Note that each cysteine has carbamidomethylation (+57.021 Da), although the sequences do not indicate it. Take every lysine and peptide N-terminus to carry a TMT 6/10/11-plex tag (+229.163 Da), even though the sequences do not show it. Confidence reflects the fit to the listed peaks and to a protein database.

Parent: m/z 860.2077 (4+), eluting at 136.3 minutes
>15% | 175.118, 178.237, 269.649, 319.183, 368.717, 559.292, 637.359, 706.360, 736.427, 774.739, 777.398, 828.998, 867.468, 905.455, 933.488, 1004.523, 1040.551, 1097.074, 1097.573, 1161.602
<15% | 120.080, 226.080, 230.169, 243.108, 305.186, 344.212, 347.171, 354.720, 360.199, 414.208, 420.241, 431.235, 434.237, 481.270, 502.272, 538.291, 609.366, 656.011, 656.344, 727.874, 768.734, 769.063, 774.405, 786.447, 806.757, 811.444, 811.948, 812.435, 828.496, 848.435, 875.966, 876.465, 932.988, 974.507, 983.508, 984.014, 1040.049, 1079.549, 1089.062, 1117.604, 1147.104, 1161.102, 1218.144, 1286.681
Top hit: NHGVVMPDANKENTLNQLVGAAFGAAGQR
Est. probability: 99%
Alternatives: none
Modifications: only the fixed ones | Molecular formula: C142[13C]8H243N43[15N]2O45S | Theoretical neutral mass: 3436.8040 Da | Protein match: methylmalonate-semialdehyde dehydrogenase (CoA acylating) (ALDH6A1, A0ABI8AAA9) | Measured neutral mass: 3436.802 Da | Order taken from the database: P7-D8, A9-K11, G27-Q28
Labelled peaks:
mz,ion
175.118,y1
360.199,y3
431.235,y4
502.272,y5
559.292,y6
706.360,y7
777.398,y8
848.435,y9
905.455,y10
1004.523,y11
1117.604,y12
344.212,b1
481.270,b2
538.291,b3
269.649,b3++
637.359,b4
319.183,b4++
736.427,b5
368.717,b5++
867.468,b6
434.237,b6++
1079.549,b8
811.444,b11++
875.966,b12++
932.988,b13++
983.508,b14++
656.011,b14+++
1040.049,b15++
1097.074,b16++
1161.102,b17++
774.405,b17+++
414.208,y4-NH3
974.507,b14-H2O++
1286.681,b20-H2O++
609.366,a4
243.108,internal NQ
347.171,internal GAAF
120.080,imm F
230.169,whole tag
656.344,b14+++ isotope
774.739,b17+++ isotope
811.948,b11++ isotope
876.465,b12++ isotope
933.488,b13++ isotope
984.014,b14++ isotope
1097.573,b16++ isotope
1161.602,b17++ isotope

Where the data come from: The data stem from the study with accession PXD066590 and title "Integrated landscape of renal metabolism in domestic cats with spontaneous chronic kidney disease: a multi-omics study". The sample originates from Felis catus. Sample details: material: kidney cortex. Enzymatic digestion was performed using trypsin. What were the spectra measured on? Orbitrap Fusion Lumos.